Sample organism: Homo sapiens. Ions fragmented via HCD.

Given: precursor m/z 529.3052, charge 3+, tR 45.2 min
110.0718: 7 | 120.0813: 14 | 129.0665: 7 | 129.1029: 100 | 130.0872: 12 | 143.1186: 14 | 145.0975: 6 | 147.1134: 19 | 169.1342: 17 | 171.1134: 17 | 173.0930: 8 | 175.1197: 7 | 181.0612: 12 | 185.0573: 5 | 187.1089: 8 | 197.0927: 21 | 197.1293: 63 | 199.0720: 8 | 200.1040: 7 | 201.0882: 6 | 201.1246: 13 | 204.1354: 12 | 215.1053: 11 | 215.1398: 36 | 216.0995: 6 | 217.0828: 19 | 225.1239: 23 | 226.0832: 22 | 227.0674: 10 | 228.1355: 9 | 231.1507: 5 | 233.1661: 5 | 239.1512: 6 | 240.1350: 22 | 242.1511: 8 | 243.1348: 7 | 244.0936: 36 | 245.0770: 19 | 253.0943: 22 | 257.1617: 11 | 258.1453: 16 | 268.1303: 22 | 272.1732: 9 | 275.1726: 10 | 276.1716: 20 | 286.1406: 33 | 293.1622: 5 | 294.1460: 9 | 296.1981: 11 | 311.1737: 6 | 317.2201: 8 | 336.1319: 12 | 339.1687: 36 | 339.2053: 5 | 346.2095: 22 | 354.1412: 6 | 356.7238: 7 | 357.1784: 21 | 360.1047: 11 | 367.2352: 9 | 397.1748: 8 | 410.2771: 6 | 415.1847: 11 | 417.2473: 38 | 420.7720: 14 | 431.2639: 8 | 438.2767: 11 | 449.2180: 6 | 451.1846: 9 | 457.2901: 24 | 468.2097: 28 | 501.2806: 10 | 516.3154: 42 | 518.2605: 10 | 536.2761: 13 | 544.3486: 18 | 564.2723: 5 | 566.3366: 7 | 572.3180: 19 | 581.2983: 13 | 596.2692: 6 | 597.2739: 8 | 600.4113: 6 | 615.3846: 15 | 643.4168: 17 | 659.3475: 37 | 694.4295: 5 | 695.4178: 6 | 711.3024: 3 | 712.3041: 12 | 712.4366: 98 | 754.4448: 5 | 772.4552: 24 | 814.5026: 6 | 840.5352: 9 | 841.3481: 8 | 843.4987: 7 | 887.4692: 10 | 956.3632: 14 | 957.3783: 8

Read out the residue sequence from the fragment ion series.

The 3+ precursor ion, m/z 529.3052, has neutral mass 1584.894 Da.

Starting from water plus a proton (19.018), the y series reads from the C-terminus:
y1 147.1134: +128.0956 = K
y2 275.1726: +128.0592 = Q
y3 346.2095: +71.0369 = A
y4 417.2473: +71.0378 = A
y5 516.3154: +99.0681 = V
y6 615.3846: +99.0692 = V
y7 712.4366: +97.0520 = P
y8 840.5352: +128.0986 = K
The gap from the last y ion to the whole peptide (MH+) is 745.37, which corresponds to an open gap

Take a proton (1.007) as the start and read the b series from the N-terminus:
b2 243.1348: +242.1275 = a gap (could be E + L/I, or K + N, in either order)
b3 357.1784: +114.0436 = N

b 357.1784 plus y 840.5352 differs from the neutral mass plus two protons by 389.19 = an open gap

These singly charged ions give only part of the sequence: {242.1275}N{389.19}KPVVAAQK.

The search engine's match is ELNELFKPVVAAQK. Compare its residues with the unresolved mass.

242.1275: EL, 242.127 by calculation
389.19: ELF, 389.195 by calculation
Peptide mass: 1584.888 Da (calculated).

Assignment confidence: almost certain
Fragment ions: 129.10: y1-H2O, 712.44: y7, 516.32: y5, 417.25: y4, 215.14: a2, 339.17: b3-H2O, 468.21: b4-H2O, 225.12: b2-H2O, 346.21: y3, 357.18: b3, 147.11: y1, 258.15: y2-NH3, 615.38: y6, 120.08: imm. F, 420.77: y8 2+, 581.30: b5-H2O, 130.09: y1-NH3, 257.16: y2-H2O, 296.20: int(PVV), 275.17: y2, 367.24: int(PVVA), 840.54: y8, 242.15: int(VAA), 356.72: y7 2+, 243.13: b2, 695.42: y7-NH3